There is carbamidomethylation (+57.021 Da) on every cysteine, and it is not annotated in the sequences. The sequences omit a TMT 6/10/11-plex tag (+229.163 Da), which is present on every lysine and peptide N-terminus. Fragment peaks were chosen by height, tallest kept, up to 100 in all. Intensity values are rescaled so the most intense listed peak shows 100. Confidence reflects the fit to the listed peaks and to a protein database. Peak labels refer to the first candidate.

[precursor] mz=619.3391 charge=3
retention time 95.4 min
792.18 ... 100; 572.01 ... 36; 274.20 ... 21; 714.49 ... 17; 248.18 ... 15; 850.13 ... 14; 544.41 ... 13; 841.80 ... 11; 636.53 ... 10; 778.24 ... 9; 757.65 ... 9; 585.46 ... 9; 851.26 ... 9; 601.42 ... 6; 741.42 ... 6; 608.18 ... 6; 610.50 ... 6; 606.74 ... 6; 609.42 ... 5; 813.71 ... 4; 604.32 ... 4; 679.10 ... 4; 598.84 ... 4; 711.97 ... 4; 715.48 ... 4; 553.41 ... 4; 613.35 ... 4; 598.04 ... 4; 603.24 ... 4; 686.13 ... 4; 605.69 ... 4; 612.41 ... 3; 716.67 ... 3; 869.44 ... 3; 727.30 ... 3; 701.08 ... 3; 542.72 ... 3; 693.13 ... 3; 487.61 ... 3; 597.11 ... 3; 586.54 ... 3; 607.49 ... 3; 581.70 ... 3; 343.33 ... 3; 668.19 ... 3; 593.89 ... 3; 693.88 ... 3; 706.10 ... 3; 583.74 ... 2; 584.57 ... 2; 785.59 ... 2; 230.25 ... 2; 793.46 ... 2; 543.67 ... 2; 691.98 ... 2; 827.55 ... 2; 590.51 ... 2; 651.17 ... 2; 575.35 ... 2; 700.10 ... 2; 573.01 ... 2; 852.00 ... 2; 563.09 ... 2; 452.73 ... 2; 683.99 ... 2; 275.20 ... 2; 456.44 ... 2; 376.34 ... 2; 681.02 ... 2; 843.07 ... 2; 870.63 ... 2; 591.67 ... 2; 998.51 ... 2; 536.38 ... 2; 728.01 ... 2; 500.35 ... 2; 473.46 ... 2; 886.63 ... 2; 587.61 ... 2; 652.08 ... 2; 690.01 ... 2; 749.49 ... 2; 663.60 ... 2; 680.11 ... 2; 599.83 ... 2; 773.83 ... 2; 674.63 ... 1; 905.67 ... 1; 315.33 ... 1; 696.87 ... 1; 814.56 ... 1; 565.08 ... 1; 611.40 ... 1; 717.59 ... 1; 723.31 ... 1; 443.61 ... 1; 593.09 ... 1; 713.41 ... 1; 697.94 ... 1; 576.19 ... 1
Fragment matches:
792.18: b(13)(2+)
572.01: y(11)(2+)
274.20: y(2)
714.49: b(4)
841.80: b(14)(2+)
636.53: y(12)(2+) or y(5)
757.65: y(14)(2+)
585.46: b(3)
715.48: b(4) M+1
701.08: y(13)(2+)
586.54: b(3) M+1
343.33: b(1)
785.59: b(5)
First choice: IIEEAPAPGINPEVR with a sodium ion in place of a proton (+21.982 Da); the site is not settled, probability 0.90
From protein: Methylcrotonoyl-CoA carboxylase subunit alpha, mitochondrial (Mccc1, Q99MR8)
Protein positions: 281-295
Taxon: Mus musculus
Precursor neutral mass: 1854.995 Da

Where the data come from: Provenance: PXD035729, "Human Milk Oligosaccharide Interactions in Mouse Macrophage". The sample was taken from Mus musculus. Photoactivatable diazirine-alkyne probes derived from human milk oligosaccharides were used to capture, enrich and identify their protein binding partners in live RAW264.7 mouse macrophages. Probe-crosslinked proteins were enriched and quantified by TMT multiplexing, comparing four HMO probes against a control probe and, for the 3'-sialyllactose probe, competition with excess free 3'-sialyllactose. Sample details: strain: RAW 264.7; material: macrophage cells; extract: streptavidin enrichment of probe-crosslinked proteins. Enzymatic digestion was performed using trypsin. Fragmentation by CID. Fragment tolerance: 0.5 m/z.